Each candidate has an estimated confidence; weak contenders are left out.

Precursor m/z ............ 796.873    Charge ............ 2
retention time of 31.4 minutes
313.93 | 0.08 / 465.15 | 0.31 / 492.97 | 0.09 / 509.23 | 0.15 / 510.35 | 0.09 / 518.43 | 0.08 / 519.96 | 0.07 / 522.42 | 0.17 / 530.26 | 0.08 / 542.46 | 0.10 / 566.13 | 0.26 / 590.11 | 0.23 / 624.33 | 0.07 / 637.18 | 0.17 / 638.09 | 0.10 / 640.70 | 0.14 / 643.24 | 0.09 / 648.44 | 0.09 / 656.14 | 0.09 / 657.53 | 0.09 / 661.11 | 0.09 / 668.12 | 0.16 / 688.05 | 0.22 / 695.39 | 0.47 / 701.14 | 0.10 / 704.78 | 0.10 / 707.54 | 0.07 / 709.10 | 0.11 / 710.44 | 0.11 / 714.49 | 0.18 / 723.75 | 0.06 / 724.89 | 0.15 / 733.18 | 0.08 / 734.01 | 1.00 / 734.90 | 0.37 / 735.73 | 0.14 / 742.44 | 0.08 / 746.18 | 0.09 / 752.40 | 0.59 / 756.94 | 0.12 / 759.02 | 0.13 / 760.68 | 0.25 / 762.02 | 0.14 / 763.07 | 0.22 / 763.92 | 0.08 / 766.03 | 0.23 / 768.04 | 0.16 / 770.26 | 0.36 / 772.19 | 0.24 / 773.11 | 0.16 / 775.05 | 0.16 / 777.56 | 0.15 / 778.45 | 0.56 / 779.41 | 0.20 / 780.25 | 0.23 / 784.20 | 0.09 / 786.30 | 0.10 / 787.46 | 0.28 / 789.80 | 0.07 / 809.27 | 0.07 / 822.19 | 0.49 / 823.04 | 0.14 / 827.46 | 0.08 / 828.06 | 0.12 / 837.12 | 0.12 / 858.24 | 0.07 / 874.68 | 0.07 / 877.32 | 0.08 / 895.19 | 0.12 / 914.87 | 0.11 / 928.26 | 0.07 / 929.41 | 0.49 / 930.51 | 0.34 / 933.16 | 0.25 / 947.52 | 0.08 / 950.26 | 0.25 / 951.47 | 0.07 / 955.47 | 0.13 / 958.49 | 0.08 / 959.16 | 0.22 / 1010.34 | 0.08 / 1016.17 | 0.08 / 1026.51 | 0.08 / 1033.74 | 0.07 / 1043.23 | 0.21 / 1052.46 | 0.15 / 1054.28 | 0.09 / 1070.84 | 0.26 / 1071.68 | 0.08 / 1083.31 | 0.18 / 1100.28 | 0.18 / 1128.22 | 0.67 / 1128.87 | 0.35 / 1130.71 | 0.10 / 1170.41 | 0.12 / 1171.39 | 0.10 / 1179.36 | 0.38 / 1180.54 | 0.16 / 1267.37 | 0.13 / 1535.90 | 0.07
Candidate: VDVVGATQGQAGSC[Carbamidomethyl]SR selected as M+1 [probable, 90%]
Chemical formula: C62H106N22O25S; Share of listed intensity explained: 21%; Bonds covered: 8 of 15; Residues whose order the peaks leave open: V1-V3, G5-T7, G9-Q10, C14-R16
Marked peaks:
313.93,b3
509.23,y4
566.13,y5
590.11,y12 2+
624.33,b7-H2O
637.18,y6
770.26,b8
787.46,p-H2O 2+
809.27,b9-H2O
822.19,y8
823.04,y8 13C
950.26,y9
955.47,b10
1026.51,b11
1083.31,b12
1170.41,b13
1171.39,b13 13C
1179.36,y12
1180.54,y12 13C

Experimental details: Enzyme used for proteolysis: trypsin. Method used for fragmentation: CID. Low-resolution MS/MS; allow 0.5 m/z on fragment masses.